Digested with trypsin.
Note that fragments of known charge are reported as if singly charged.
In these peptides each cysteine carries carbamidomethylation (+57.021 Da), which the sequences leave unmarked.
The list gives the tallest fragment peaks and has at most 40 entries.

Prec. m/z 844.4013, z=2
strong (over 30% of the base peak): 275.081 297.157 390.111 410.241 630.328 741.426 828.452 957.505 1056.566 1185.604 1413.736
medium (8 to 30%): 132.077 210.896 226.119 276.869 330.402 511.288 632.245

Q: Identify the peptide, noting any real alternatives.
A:
- NCDIEVESPEVQLR [99%]

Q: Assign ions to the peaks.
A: b2 275.081, b3 390.111, b5 632.245, y6 741.426, y7 828.452, y8 957.505, y9 1056.566, y10 1185.604, y12 1413.736

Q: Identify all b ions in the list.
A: b2, b3 and b5.